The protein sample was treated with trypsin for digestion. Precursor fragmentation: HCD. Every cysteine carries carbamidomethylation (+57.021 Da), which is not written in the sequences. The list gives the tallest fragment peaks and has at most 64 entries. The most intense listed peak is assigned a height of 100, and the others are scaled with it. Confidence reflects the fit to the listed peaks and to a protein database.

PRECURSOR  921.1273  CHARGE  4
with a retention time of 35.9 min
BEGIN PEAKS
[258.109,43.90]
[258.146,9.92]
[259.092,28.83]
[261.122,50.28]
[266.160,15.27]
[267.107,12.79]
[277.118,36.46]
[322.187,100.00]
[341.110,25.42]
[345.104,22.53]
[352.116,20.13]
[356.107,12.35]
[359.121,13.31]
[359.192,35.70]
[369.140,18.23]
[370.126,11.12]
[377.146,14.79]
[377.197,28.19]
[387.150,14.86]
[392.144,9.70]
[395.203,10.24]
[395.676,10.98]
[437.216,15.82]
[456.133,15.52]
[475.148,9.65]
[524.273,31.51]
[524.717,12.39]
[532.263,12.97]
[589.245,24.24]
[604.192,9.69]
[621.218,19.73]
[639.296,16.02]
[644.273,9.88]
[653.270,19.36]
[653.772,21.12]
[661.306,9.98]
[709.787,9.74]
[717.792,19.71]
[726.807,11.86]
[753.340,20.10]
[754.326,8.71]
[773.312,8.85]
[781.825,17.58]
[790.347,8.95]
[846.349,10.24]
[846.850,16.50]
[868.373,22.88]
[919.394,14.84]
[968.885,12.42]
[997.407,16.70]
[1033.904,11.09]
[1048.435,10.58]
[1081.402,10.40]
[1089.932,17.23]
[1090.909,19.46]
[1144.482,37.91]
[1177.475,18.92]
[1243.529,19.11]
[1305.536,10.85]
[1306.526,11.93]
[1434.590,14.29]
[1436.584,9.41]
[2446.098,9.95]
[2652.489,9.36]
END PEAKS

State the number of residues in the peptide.
Residues: 29.

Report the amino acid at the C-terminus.
It is lysine (K).

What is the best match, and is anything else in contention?
* HKEHEEEEEQEQEEDENPYVFEDNDFETK (near certain)

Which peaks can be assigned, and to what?
ion	m/z
PY internal	261.122
EQ internal	258.109
y9	1144.482
FE internal	277.118
y3-H2O	359.192
y4	524.273
EE internal	259.092
y3	377.197
DEN-H2O internal	341.110
b9++	589.245
y7	868.373
DND internal	345.104
b10++ 13C	653.772
y6	753.340
b11++	717.792
b10++	653.270
y10	1243.529
b9	1177.475
EEQ-H2O internal	369.140
b12++	781.825
b17++	1089.932
y8	997.407
b13++ 13C	846.850
y5	639.296
b2	266.160
EEQ internal	387.150
b7	919.394
NDF internal	377.146
b11	1434.590
DEN internal	359.121
b4	532.263
EH internal	267.107
b8++	524.717
b6++	395.676
b10	1305.536
b8	1048.435
b17-NH3++	1081.402
b3	395.203
b13++	846.349
b5	661.306
KE internal	258.146
b5-NH3	644.273
FED internal	392.144
b6	790.347
b6-NH3	773.312

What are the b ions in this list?
b2, b3, b4, b5, b6, b7, b8, b9, b10, b11, b12, b13 and b17.

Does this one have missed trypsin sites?
1 skipped, after K2.

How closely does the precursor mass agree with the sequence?
Calculation gives m/z 921.1278, hence an error of -0.6 ppm.

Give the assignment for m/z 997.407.
Ion y8 is the peak at m/z 997.407: the last 8 residues (EDNDFETK), charge 1+.